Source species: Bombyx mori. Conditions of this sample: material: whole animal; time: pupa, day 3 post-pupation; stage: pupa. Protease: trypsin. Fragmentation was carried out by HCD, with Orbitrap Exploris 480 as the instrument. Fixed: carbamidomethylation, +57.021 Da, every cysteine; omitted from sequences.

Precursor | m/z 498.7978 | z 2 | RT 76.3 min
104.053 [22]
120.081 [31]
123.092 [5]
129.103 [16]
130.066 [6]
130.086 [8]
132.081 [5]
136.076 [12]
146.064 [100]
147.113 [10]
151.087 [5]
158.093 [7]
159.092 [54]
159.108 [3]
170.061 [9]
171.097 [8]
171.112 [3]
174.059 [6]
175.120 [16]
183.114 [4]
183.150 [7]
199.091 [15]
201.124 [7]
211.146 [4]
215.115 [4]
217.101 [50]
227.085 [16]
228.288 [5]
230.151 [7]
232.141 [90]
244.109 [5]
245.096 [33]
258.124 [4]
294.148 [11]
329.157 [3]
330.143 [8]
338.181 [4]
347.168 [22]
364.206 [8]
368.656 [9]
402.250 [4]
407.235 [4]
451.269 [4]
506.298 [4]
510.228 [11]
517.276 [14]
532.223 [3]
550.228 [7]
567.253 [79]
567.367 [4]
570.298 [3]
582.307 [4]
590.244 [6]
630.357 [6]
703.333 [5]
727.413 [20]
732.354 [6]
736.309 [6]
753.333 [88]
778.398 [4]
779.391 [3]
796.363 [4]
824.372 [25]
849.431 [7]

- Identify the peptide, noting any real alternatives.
  LGVPIDVAGR
Reliability: 0.99
Also possible: none

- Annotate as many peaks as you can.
  y1-NH3 158.09
b2 171.11
y1 175.12
y2-NH3 215.12
y2 232.14
y7++ 364.21
y4 402.25
y5 517.28
y6 630.36
y7 727.41